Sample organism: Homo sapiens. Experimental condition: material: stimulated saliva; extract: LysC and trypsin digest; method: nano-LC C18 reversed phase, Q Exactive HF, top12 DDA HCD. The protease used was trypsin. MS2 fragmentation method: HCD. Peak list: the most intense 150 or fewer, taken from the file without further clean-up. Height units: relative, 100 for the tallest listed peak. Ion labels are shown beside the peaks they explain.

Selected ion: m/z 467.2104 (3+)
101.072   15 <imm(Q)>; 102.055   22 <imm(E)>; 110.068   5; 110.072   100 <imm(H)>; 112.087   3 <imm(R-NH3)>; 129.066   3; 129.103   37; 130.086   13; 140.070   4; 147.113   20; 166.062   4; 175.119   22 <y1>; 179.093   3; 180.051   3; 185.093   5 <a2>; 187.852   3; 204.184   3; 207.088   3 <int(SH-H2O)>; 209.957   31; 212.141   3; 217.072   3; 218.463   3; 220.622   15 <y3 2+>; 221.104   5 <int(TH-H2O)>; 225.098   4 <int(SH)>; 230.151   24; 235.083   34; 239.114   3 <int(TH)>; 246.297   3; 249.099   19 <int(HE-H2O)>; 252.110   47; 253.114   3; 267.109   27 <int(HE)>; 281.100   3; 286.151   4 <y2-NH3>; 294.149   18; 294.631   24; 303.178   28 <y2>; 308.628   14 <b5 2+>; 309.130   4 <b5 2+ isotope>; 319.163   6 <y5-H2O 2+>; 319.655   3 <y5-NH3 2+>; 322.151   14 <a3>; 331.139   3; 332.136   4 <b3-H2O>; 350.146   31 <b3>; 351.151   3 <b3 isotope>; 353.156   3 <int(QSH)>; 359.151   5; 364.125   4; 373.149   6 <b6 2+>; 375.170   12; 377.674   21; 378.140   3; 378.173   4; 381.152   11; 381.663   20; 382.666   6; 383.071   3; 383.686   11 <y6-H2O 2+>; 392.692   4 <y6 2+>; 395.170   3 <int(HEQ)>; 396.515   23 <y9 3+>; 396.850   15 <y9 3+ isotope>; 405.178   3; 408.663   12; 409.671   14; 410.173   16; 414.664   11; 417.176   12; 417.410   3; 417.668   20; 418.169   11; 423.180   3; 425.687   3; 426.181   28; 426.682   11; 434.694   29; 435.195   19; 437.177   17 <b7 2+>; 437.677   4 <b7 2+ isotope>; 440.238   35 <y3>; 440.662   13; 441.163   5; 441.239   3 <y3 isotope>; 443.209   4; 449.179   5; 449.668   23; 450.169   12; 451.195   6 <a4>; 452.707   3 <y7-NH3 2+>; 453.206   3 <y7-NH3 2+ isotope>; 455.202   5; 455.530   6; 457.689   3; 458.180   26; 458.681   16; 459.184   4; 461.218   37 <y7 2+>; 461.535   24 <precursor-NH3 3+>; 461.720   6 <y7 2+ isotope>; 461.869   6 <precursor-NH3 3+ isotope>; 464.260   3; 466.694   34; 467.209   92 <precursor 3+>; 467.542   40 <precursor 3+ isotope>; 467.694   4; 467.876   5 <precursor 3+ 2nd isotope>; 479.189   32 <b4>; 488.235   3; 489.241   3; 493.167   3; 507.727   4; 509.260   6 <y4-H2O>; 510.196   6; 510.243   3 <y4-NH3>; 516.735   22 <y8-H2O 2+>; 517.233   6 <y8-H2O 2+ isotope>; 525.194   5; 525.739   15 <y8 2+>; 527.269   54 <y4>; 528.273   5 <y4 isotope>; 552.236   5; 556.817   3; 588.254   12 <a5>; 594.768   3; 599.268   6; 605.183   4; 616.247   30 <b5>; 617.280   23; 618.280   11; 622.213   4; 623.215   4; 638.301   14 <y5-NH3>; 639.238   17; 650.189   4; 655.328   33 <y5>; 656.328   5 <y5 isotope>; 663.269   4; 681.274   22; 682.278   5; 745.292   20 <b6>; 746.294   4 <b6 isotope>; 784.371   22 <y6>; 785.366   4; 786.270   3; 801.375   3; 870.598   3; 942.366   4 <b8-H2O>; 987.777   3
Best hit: (pyro)-QTHEHEQSHQR
Assignment confidence: almost certain, 99%
PTMs: cyclisation to pyroglutamate on the N-terminus
Elemental formula: C56H82N22O21
Monoisotopic mass: 1398.6025 Da
Precursor mass error: +4.9 ppm
Intensity explained: 52%
Backbone bonds with an ion: 9 of 10
From protein: Repetin (RPTN, Q6XPR3)
Position in protein: 746-756
Taxon: Homo sapiens
Precursor neutral mass: 1398.609 Da
Order not fixed by the main ion series: Q1-T2